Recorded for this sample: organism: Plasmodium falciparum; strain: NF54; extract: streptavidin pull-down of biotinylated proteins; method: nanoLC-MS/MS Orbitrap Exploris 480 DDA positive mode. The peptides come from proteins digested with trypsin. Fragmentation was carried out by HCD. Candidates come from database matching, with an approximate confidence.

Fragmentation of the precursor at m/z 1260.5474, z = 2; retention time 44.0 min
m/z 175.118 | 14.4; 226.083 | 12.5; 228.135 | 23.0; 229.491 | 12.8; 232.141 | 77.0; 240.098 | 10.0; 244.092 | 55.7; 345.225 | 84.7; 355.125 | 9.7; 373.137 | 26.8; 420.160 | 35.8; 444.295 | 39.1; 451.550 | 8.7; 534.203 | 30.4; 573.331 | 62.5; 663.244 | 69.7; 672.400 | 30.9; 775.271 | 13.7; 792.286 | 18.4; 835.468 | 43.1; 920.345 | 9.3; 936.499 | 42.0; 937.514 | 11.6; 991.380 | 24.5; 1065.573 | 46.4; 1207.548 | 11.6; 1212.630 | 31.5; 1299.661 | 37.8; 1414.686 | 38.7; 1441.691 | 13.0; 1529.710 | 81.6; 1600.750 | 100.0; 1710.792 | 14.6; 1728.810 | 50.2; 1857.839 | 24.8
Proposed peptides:
1. C[Pyro-carbamidomethyl]YLNEEQADDSFETYVEVLGR (70%)
2. anything else (30%)
Fragment annotation:
m/z 175.118 | 14.4 y1; 226.083 | 12.5 int(NE-H2O); 228.135 | 23.0 int(LN); 229.491 | 12.8 none; 232.141 | 77.0 y2; 240.098 | 10.0 none; 244.092 | 55.7 int(NE); 345.225 | 84.7 y3; 355.125 | 9.7 int(NEE-H2O); 373.137 | 26.8 int(NEE); 420.160 | 35.8 b3; 444.295 | 39.1 y4; 451.550 | 8.7 none; 534.203 | 30.4 b4; 573.331 | 62.5 y5; 663.244 | 69.7 b5; 672.400 | 30.9 y6; 775.271 | 13.7 b6-NH3; 792.286 | 18.4 b6; 835.468 | 43.1 y7; 920.345 | 9.3 b7; 936.499 | 42.0 none; 937.514 | 11.6 none; 991.380 | 24.5 b8; 1065.573 | 46.4 y9; 1207.548 | 11.6 none; 1212.630 | 31.5 y10; 1299.661 | 37.8 y11; 1414.686 | 38.7 y12; 1441.691 | 13.0 none; 1529.710 | 81.6 y13; 1600.750 | 100.0 y14; 1710.792 | 14.6 y15-H2O; 1728.810 | 50.2 y15; 1857.839 | 24.8 y16